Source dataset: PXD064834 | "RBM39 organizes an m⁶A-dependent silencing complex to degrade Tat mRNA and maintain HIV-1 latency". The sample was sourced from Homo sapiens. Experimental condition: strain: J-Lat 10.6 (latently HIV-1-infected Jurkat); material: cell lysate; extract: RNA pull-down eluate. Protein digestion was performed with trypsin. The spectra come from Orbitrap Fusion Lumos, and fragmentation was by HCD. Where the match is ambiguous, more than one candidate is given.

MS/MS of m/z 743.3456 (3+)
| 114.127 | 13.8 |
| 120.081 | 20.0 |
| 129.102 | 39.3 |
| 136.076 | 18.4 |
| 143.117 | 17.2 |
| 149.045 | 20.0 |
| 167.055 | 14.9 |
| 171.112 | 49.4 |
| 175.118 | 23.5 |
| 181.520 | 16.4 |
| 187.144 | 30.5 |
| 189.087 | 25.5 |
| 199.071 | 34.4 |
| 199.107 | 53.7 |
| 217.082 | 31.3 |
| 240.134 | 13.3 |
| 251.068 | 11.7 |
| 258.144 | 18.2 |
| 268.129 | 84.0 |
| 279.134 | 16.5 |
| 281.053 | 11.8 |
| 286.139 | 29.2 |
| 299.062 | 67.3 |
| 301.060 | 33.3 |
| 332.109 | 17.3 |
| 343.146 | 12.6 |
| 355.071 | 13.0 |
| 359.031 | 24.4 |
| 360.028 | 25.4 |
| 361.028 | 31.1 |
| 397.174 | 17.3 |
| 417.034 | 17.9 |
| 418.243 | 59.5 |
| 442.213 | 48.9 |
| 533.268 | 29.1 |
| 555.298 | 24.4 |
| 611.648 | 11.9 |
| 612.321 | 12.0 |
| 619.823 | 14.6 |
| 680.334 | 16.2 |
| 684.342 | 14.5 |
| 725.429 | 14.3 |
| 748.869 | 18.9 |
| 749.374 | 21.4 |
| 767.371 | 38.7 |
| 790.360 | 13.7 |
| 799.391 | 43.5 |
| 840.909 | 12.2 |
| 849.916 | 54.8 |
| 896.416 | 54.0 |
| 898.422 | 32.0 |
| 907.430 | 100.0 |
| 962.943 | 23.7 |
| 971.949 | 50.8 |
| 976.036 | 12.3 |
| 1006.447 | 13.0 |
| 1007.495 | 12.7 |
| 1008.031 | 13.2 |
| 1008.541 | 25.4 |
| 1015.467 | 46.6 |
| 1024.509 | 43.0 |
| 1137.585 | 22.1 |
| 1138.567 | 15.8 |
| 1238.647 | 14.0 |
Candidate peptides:
1. [Formyl]-GLSEDTTEETLKESFDGSVR	likely
Precursor neutral mass: 2227.015 Da
Peak identities:
* 907.43 = y16^2
* 268.13 = b3-18
* 418.24 = y4
* 849.92 = y15^2
* 896.42 = y8
* 199.11 = b2
* 971.95 = y17^2
* 171.11 = a2
* 1015.47 = y18^2
* 799.39 = y14^2
* 1024.51 = y9
* 767.37 = y7
* 199.07 = int. SE-18
* 898.42 = y16-18^2
* 217.08 = int. SE
* 286.14 = b3
* 533.27 = y5
* 189.09 = int. SE-28
* 962.94 = y17-18^2
* 175.12 = y1
* 1137.59 = y10
* 749.37 = y13^2+i
* 120.08 = Imm-F
* 748.87 = y13^2
* 258.14 = a3
* 397.17 = b4-18
* 332.11 = int. SED
* 680.33 = y6
* 619.82 = y11^2
* 684.34 = y12^2
* 1238.65 = y11
* 1006.45 = y18-18^2
* 1007.50 = y9-17
* 840.91 = y15-18^2